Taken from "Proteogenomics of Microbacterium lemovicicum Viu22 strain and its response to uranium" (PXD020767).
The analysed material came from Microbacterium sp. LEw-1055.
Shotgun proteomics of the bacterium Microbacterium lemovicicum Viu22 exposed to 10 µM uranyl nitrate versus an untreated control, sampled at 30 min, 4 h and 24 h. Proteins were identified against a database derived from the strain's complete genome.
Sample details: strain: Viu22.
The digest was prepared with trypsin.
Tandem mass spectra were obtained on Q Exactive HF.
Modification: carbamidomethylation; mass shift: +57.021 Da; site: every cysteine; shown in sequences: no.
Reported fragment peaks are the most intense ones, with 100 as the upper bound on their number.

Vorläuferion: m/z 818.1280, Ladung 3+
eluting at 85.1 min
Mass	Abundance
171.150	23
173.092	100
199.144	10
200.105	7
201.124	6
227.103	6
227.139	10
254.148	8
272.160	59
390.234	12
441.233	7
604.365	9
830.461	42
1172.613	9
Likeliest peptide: TAVVEGLAQAIVKNEVPETLKDK (high)
Molecular formula: C108H186N28O36; Calculated monoisotopic mass: 2451.3585 Da; Precursor mass error: +1.5 ppm; Backbone bonds with an ion: 6 of 22; Measured neutral mass: 2451.362 Da; Order not shown by the fragments: T1-A2, V4-K13, N14-V16, P17-E18, T19-L20, K21-K23
Assigned peaks: 171.15 = internal VV-CO, 173.09 = b2, 199.14 = internal VV, 200.11 = internal AQ, 227.10 = internal PE, 254.15 = b3-H2O, 272.16 = b3, 390.23 = y3, 441.23 = internal PETL, 604.37 = y5, 830.46 = y7, 1172.61 = y10